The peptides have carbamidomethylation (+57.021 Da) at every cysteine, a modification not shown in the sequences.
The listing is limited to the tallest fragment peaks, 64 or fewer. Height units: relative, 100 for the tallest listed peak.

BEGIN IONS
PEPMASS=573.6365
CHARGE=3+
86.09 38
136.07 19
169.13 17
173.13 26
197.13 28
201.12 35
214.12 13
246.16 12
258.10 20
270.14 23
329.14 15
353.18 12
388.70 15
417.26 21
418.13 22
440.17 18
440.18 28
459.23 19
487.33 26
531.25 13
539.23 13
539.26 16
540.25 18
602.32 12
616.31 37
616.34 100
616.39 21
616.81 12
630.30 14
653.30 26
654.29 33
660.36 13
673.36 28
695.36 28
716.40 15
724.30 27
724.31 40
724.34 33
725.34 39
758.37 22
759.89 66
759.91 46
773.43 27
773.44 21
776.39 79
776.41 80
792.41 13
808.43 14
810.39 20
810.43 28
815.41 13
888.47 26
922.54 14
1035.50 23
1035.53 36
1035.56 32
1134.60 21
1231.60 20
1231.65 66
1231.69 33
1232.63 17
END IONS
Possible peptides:
#1 VTSSIPVFDLQDGGRK [firm, 99%]
Modified residues: none | Elemental formula: C75H123N21O25 | Calculated monoisotopic mass: 1717.8999 Da | Intensity explained: 34% | Backbone bonds with an ion: 10 of 15 | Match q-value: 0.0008 | Protein: Pogo transposable element with ZNF domain (POGZ, Q7Z3K3) | Residues: 360-375 | Measured neutral mass: 1717.888 Da
Fragment ions: 86.09 (Imm-L/I) | 173.13 (a2+) | 201.12 (b2+) | 270.14 (b3-H2O+) | 417.26 (y4+) | 459.23 (internal PVFD) | 616.34 (y11++) | 660.36 (y6+) | 716.40 (y13++) | 759.89 (y14++) | 773.43 (y7+) | 810.43 (y15++) | 888.47 (y8+) | 1035.53 (y9+) | 1134.60 (y10+) | 1231.65 (y11+)

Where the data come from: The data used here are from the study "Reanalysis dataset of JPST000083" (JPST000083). The biological source of the sample is Homo sapiens. The sample: strain: 414C2 induced pluripotent stem cell line; material: cells. Proteolysis: trypsin. The instrument in this experiment was TripleTOF 5600.